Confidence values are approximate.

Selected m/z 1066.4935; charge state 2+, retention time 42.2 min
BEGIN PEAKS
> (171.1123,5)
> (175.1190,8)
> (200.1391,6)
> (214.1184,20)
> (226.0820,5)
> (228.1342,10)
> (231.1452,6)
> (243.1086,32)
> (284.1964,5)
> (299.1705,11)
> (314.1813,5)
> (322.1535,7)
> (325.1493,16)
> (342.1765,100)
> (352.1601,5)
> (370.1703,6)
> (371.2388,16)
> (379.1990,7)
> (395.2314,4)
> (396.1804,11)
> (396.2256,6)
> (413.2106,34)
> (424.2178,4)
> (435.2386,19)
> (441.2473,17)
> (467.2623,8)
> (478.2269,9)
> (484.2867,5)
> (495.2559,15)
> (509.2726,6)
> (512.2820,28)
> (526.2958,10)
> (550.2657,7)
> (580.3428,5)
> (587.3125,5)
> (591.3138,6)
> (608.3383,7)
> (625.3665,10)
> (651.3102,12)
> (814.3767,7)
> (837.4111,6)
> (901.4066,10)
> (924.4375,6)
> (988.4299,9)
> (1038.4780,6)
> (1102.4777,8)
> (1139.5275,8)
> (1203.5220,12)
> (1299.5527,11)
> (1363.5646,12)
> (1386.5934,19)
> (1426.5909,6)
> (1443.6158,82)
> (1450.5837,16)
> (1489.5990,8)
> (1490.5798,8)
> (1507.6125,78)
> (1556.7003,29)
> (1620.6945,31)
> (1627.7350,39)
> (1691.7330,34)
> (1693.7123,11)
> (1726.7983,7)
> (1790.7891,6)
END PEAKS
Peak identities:
175.1190	y1+
322.1535	y2+
435.2386	y3+
550.2657	y4+
651.3102	y5+
814.3767	y6+
901.4066	y7+
988.4299	y8+
1102.4777	y9+
1203.5220	y10+
1363.5646	y11+
1450.5837	y12+
1507.6125	y13+
1620.6945	y14+
1691.7330	y15+
1790.7891	y16+
214.1184	b2+
342.1765	b3+
441.2473	b4+
512.2820	b5+
625.3665	b6+
371.2388	y3-CH4SO+
587.3125	y5-CH4SO+
837.4111	y7-CH4SO+
924.4375	y8-CH4SO+
1038.4780	y9-CH4SO+
1139.5275	y10-CH4SO+
1299.5527	y11-CH4SO+
1386.5934	y12-CH4SO+
1443.6158	y13-CH4SO+
1489.5990	y13-H2O+
1490.5798	y13-NH3+
1556.7003	y14-CH4SO+
1627.7350	y15-CH4SO+
1726.7983	y16-CH4SO+
325.1493	b3-NH3+
424.2178	b4-NH3+
495.2559	b5-NH3+
608.3383	b6-NH3+
314.1813	a3+
484.2867	a5+
171.1123	int. VA
200.1391	int. QV-CO
228.1342	int. QV
243.1086	int. NQ
284.1964	int. VAI
299.1705	int. QVA
413.2106	int. NQVA
Best candidate: VNQVAIGSC[Carbamidomethyl]TNSSYTDLM[Oxidation]R (prob. 98%)
Modifications: carbamidomethylation on C9 and oxidation on M18
Formula: C86H142N26O33S2
Theoretical neutral mass: 2130.9674 Da
Explained intensity: 88%
Backbone bonds with an ion: 17 of 18
Order not shown by the fragments: V1-N2

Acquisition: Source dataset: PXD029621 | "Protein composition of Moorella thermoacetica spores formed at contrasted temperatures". Sampled organism(s): Moorella thermoacetica ATCC 39073. Conditions of this sample: strain: ATCC 39073; material: spores; treatment: sporulation at 55 °C; medium: meat liver agar; extract: total spore protein extract. For digestion, trypsin was used. The peptide ions were fragmented by HCD; the mass spectrometer was Exactive Plus.